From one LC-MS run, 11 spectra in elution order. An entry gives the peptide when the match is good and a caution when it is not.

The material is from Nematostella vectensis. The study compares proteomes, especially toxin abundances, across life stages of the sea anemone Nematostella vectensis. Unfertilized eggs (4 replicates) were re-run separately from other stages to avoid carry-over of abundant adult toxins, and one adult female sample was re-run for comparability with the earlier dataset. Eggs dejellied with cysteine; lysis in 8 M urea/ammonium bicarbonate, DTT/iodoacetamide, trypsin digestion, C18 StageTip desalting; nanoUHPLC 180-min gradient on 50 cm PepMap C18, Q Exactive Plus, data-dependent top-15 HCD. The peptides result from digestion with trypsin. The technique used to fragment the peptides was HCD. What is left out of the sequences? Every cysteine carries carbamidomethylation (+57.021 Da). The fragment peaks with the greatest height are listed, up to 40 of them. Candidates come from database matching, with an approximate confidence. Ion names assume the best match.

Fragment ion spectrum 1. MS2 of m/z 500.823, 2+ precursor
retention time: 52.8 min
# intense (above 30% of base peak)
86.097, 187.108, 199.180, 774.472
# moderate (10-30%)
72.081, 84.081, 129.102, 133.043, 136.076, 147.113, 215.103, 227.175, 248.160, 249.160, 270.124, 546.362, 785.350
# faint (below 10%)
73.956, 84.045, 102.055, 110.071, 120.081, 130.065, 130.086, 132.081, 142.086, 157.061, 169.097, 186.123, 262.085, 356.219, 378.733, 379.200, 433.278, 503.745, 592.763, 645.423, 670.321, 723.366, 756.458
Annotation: 147.113 (y1); 248.160 (y2); 433.278 (y4); 546.362 (y5); 645.423 (y6); 356.219 (b3); 129.102 (y1-H2O); 130.086 (y1-NH3); 102.055 (a1); 72.081 (imm. V); 84.045 (imm. E-H2O); 84.081 (imm. K-NH3); 86.097 (imm. L/I)
Shortlist: {"ELIVIKGTK": 0.80, "other": 0.20}

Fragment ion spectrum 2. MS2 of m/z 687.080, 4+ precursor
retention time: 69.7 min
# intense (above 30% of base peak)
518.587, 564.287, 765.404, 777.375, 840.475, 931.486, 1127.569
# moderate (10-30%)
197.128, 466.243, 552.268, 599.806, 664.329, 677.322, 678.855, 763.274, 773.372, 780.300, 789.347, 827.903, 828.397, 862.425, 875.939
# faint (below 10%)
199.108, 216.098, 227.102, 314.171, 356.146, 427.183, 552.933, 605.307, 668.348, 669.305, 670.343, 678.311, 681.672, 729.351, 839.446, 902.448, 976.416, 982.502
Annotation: 668.348 (y5); 765.404 (y6); 1127.569 (y9); 564.287 (y9^2); 599.806 (y10^2); 664.329 (y11^2); 777.375 (y13^2); 518.587 (y13^3); 827.903 (y14^2); 552.268 (y14^3); 982.502 (y17^2); 216.098 (b2); 780.300 (b7); 976.416 (b9); 763.274 (b7-NH3); 197.128 (PV internal); 199.108 (TP internal); 227.102 (PE internal); 356.146 (PEE internal); 427.183 (PEEA internal)
Shortlist: {"NTDACFAPVLTPEEAPQHPHNIER with an M+2 precursor": 0.90}
Formula: C118H179N35O39S | Theoretical neutral mass: 2742.2820 Da | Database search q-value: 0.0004 | Protein match: Alpha-methylacyl-CoA racemase (NEMVEDRAFT_v1g116127, A7SF73) | Residues: 290-313 | Protein's organism: Nematostella vectensis

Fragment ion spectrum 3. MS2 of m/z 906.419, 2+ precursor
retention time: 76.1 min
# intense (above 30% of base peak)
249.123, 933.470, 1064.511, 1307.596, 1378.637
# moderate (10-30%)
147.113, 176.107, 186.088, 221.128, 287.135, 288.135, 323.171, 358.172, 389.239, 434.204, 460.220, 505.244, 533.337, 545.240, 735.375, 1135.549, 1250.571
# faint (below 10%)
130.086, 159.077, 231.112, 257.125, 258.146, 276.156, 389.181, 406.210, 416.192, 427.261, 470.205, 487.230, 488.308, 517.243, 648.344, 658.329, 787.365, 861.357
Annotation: 147.113 (y1); 276.156 (y2); 389.239 (y3); 488.308 (y4); 648.344 (y5); 735.375 (y6); 933.470 (y8); 1064.511 (y9); 1135.549 (y10); 1250.571 (y11); 1307.596 (y12); 1378.637 (y13); 249.123 (b2); 434.204 (b4); 505.244 (b5); 130.086 (y1-NH3); 258.146 (y2-H2O); 231.112 (b2-H2O); 288.135 (b3-H2O); 416.192 (b4-H2O); 487.230 (b5-H2O); 545.240 (b6-NH3); 861.357 (b9-H2O); 221.128 (a2); 406.210 (a4); 159.077 (TG internal); 186.088 (GQ internal); 257.125 (GQA internal); 287.135 (TGQ internal); 358.172 (TGQA internal); 460.220 (SCVL internal)
Shortlist: {"FTGQAGN(+0.98)AMPTSCVLEK": 0.99}
Formula: C76H122N20O27S2 | Theoretical neutral mass: 1810.8230 Da | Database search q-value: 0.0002

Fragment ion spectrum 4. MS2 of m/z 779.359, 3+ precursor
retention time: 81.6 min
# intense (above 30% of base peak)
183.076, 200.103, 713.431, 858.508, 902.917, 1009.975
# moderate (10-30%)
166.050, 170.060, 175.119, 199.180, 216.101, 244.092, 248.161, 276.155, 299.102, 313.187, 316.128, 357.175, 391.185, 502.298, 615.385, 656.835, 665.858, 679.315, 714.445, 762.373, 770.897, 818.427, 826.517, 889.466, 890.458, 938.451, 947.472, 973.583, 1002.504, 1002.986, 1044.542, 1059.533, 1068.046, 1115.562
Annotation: 248.161 (y2); 902.917 (y15^2)
Shortlist: {"ATETQPSDFKDDEFVVYDTK with an M+1 precursor": 0.45, "other": 0.55}

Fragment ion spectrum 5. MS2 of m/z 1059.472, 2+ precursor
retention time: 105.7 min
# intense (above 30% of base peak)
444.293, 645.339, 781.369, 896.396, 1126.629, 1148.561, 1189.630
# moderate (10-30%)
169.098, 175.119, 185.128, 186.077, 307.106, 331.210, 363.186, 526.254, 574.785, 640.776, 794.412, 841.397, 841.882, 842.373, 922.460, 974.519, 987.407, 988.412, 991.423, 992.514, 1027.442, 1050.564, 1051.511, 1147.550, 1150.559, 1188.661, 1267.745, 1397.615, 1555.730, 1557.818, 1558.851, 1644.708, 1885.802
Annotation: 363.186 (y3); 526.254 (y4); 781.369 (y7); 896.396 (y8); 1027.442 (y9); 185.128 (b2); 991.423 (b9)
Shortlist: {"ALDDFDSQVVMDPASYSEK with an M+1 precursor": 0.90}
Formula: C91H137N21O35S | Theoretical neutral mass: 2115.9307 Da | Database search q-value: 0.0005 | Protein match: Catenin alpha (NEMVEDRAFT_v1g82641, A7RIF5) | Residues: 264-282 | Protein's organism: Nematostella vectensis

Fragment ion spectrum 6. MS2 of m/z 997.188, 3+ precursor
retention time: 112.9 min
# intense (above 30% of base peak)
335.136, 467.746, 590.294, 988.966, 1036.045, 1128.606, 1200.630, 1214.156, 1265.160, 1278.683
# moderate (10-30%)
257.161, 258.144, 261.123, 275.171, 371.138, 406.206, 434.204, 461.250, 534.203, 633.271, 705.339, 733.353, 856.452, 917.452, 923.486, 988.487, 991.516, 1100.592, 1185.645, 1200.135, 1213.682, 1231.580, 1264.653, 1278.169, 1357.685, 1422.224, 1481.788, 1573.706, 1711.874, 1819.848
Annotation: 275.171 (y2); 461.250 (y3); 590.294 (y4); 856.452 (y14^2); 1036.045 (y17^2); 1128.606 (y19^2); 1278.169 (y22^2); 923.486 (y24^3); 335.136 (b3); 434.204 (b4); 733.353 (b7); 1200.135 (b22^2); 1264.653 (b23^2); 1357.685 (b24^2); 257.161 (y2-H2O); 258.144 (y2-NH3); 406.206 (a4); 261.123 (PY internal); 1200.630 (b22^2 isotope); 1265.160 (b23^2 isotope)
Shortlist: {"GYNVEGIGKPYVPVVLDRDLVDEWQK with an M+1 precursor": 0.90}
Formula: C137H210N34O41 | Theoretical neutral mass: 2987.5393 Da | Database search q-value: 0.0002 | Protein match: cystathionine beta-synthase (NEMVEDRAFT_v1g165248, A7S1D2) | Residues: 289-314 | Protein's organism: Nematostella vectensis

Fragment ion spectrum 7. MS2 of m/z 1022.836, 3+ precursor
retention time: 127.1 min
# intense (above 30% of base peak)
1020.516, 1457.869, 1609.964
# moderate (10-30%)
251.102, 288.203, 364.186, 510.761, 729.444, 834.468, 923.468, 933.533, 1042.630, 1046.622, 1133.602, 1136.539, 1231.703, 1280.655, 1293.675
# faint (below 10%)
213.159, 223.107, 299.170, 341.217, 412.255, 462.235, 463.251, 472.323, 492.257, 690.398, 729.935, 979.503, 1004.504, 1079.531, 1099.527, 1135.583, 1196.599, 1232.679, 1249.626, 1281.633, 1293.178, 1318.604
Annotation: 923.468 (y8); 462.235 (y8^2); 1020.516 (y9); 510.761 (y9^2); 1133.602 (y10); 1232.679 (y11); 251.102 (b2); 364.186 (b3); 463.251 (b4); 223.107 (a2)
Shortlist: {"SYIVSDMPSPMYKDFAVIPPLTCGTFK with an M+2 precursor": 0.90}
Formula: C141H214N30O40S3 | Theoretical neutral mass: 3063.4796 Da | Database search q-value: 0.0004 | Protein match: JmjC domain-containing protein (NEMVEDRAFT_v1g172835, A7SPF6) | Residues: 132-158 | Protein's organism: Nematostella vectensis

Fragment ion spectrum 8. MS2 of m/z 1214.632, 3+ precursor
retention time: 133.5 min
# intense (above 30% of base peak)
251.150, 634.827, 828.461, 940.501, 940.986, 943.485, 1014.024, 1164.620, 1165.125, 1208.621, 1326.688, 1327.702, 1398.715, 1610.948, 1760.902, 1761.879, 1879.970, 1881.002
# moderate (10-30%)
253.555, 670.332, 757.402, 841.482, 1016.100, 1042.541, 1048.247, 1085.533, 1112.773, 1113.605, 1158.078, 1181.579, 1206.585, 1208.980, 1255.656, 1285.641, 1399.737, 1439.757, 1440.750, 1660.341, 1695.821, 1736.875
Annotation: 757.402 (y7); 828.461 (y8); 943.485 (y9); 1042.541 (y10); 1255.656 (y12); 1326.688 (y13); 1439.757 (y14); 1879.970 (y18); 940.501 (y18^2); 1014.024 (y19^2); 251.150 (b2); 670.332 (b6); 1085.533 (b10); 1285.641 (b12); 1398.715 (b13); 1760.902 (b16); 634.827 (b12-NH3^2); 1327.702 (y13 isotope); 1440.750 (y14 isotope)
Shortlist: {"HLANYASNLTSLLSQFPSQQIANVVDAHASTLTK with an M+2 precursor": 0.75, "HLANYASNLTSLLSQ(+0.98)FPSQQIANVVDAHASTLTK with an M+1 precursor": 0.15}
A deamidated peptide is hard to tell from a heavier isotope of the unmodified one.
Protein match: Acetyl-CoA carboxylase (NEMVEDRAFT_v1g20079, A7RXZ3) | Residues: 823-856 | Protein's organism: Nematostella vectensis

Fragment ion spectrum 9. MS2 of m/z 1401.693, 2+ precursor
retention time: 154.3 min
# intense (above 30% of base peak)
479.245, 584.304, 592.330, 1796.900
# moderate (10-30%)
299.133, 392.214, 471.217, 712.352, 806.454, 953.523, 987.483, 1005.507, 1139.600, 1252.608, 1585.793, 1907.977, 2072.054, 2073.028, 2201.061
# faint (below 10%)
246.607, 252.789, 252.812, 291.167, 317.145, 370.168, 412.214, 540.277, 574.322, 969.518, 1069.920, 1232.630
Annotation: 291.167 (y3); 392.214 (y4); 479.245 (y5); 592.330 (y6); 806.454 (y8); 953.523 (y9); 1139.600 (y10); 1585.793 (y13); 1796.900 (y15); 2072.054 (y17); 317.145 (b4); 1005.507 (b10); 574.322 (y6-H2O); 299.133 (b4-H2O); 370.168 (b5-H2O); 471.217 (b6-H2O); 584.304 (b7-H2O); 712.352 (b8-H2O); 987.483 (b10-H2O)
Shortlist: {"ATSGATIQFQPNPYWWFTIISTSGK with an M+1 precursor": 0.80, "ATSGATIQ(+0.98)FQPNPYWWFTIISTSGK": 0.05, "other": 0.15}
A deamidated peptide is hard to tell from a heavier isotope of the unmodified one.
Protein match: Uncharacterized protein (NEMVEDRAFT_v1g239950, A7RQD5) | Residues: 219-243 | Protein's organism: Nematostella vectensis

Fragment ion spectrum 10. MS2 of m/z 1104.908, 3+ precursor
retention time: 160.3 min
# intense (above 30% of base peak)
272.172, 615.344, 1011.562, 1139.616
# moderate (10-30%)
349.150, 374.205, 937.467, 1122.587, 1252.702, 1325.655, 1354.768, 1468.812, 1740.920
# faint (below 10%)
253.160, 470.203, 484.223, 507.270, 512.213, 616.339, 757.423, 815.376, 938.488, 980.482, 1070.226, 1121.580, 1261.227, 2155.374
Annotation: 272.172 (y2); 615.344 (y5); 1011.562 (y8); 1139.616 (y9); 1252.702 (y10); 1740.920 (y14); 512.213 (b4); 815.376 (b7); 1122.587 (y9-NH3); 349.150 (SNF internal); 374.205 (PIY internal)
Shortlist: {"YSNFVGFPIYLNGVCINTIQPLWTLEPR with an M+1 precursor": 0.75, "YSNFVGFPIYLN(+0.98)GVCINTIQPLWTLEPR": 0.15}
A deamidated peptide is hard to tell from a heavier isotope of the unmodified one.
Protein match: Heat shock protein 75 kDa, mitochondrial (NEMVEDRAFT_v1g162107, A7RS03) | Residues: 206-233 | Protein's organism: Nematostella vectensis

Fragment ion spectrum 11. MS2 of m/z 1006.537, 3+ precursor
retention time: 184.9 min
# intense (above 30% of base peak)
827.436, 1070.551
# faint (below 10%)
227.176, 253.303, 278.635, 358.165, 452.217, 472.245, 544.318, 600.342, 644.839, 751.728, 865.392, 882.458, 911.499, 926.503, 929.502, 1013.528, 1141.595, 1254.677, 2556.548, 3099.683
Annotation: 544.318 (y5); 827.436 (y8); 926.503 (y9); 1013.528 (y10); 1070.551 (y11); 1141.595 (y12); 1254.677 (y13); 227.176 (b2); 600.342 (b5); 929.502 (b8)
Shortlist: {"LLEMLETVITYVEEVLAGSVPADNVVGR with an M+1 precursor": 0.90}
Formula: C134H222N32O44S | Theoretical neutral mass: 3015.5838 Da | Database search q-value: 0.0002 | Protein match: Eukaryotic translation initiation factor 3 subunit F (NEMVEDRAFT_v1g230299, A7SIV6) | Residues: 195-222 | Protein's organism: Nematostella vectensis